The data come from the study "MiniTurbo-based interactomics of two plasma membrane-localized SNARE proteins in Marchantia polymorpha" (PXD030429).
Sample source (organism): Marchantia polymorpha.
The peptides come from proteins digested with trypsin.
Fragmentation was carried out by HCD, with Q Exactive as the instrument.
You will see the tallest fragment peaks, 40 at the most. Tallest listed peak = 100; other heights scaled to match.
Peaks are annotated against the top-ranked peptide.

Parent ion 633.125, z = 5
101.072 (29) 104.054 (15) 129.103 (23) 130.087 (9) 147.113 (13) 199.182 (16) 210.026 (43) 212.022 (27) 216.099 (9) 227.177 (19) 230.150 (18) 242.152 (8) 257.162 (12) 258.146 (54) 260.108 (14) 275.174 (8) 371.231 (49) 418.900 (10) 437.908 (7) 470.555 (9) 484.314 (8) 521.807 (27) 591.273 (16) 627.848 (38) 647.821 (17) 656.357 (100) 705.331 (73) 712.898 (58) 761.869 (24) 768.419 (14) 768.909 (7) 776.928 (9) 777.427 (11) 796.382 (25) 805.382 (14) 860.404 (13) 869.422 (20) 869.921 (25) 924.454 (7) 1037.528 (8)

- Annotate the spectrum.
  147.113 y_1 +K, 275.174 y_2 +Q, 521.807 y_8^2+, 627.848 y_10^2+ +PD, 418.900 y_10^3+, 656.357 y_11^2+ +G, 437.908 y_11^3+, 712.898 y_12^2+ +I, 776.928 y_13^2+ +Q, 260.108 b_2 +MQ, 591.273 b_10^2+, 647.821 b_11^2+ +I, 705.331 b_12^2+ +D, 470.555 b_12^3+, 761.869 b_13^2+ +L, 805.382 b_14^2+ +S, 869.422 b_15^2+ +Q, 129.103 y_1-H2O, 130.087 y_1-NH3, 257.162 y_2-H2O, 258.146 y_2-NH3, 371.231 y_3-NH3, 484.314 y_4-NH3, 768.419 y_13-NH3^2+, 796.382 b_14-H2O^2+, 860.404 b_15-H2O^2+, 199.182 int(LI-CO), 216.099 int(SQ), 227.177 int(LI), 242.152 int(QI), 101.072 Imm-Q, 104.054 Imm-M, 777.427 y_13^2+ iso1, 869.921 b_15^2+ iso1

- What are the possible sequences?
  MQGNKVEHEQIDLSQIGPDQRQELIQK (99%)

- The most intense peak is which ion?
  The peak at m/z 656.357 is the ion y_11^2+, which here means the last 11 residues (GPDQRQELIQK), charge 2+.

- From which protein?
  ABC transporter domain-containing protein (Mp_4g06670, A0AAF6B743), residues 83 to 109; number of other genes with the same peptide: 1.